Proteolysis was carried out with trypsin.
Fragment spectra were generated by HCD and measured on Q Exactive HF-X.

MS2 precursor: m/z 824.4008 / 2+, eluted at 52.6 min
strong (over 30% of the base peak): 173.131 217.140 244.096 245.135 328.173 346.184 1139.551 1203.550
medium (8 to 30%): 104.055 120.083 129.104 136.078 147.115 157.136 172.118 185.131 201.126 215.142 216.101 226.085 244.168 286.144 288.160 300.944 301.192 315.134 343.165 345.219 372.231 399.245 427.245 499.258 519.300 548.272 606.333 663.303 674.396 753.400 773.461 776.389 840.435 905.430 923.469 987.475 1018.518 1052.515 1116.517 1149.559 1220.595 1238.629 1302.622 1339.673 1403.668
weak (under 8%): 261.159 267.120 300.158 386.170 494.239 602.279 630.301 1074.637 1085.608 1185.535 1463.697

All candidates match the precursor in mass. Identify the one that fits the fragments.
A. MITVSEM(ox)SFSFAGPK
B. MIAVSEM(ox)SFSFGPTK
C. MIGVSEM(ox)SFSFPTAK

The answer is MITVSEM(ox)SFSFAGPK, option A.

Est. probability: 0.99
Marked peaks: 147.115: y1 +K | 244.168: y2 +P | 301.192: y3 +G | 372.231: y4 +A | 519.300: y5 +F | 606.333: y6 +S | 753.400: y7 +F | 840.435: y8 +S | 987.475: y9 +M(ox) | 494.239: y9++ | 1116.517: y10 +E | 1203.550: y11 +S | 602.279: y11++ | 1302.622: y12 +V | 1403.668: y13 +T | 245.135: b2 +MI | 346.184: b3 +T | 129.104: y1-H2O | 923.469: y9-CH4SO | 1052.515: y10-CH4SO | 1139.551: y11-CH4SO | 1185.535: y11-H2O | 1238.629: y12-CH4SO | 1339.673: y13-CH4SO | 328.173: b3-H2O | 427.245: b4-H2O | 217.140: a2 | 173.131: internal TV-CO | 201.126: internal TV | 215.142: internal IT | 288.160: internal TVS | 104.055: M immonium | 120.083: F immonium
Further peaks fit a co-eluting peptide: AIDQAMIELDGTENK [z=2] - 185.131: b2 | 261.159: y2 | 300.158: b3 | 499.258: b5 | 548.272: y5 | 630.301: b6 | 663.303: y6 | 776.389: y7 | 905.430: y8 | 1018.518: y9 | 1149.559: y10 | 1220.595: y11